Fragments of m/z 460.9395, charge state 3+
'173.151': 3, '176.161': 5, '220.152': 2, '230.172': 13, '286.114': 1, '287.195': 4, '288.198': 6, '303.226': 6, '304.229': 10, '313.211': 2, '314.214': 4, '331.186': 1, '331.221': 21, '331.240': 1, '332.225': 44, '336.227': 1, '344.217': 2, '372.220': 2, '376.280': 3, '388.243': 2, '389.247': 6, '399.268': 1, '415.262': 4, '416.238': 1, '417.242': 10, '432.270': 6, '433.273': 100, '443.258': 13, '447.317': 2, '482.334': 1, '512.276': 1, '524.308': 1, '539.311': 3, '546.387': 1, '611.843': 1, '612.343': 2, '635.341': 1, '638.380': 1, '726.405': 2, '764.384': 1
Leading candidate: (tmt)-RLEDVM(diox)K(tmt) - outside chance, 30%
Fragment annotation: 230.172 is tag ion | 372.220 is b4^2 | 376.280 is y1 | 482.334 is b2-17 | 539.311 is y2 | 638.380 is y3 | 726.405 is b4-17

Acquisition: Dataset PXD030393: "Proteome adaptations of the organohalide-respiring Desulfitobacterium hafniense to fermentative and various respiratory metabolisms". This one is from Desulfitobacterium hafniense DCB-2. The sample: strain: DCB-2; material: cells; extract: OFF-Gel peptide fraction; fraction: 07. Enzyme used for proteolysis: trypsin. For these measurements the instrument was Orbitrap Fusion Lumos and fragmentation was done by HCD.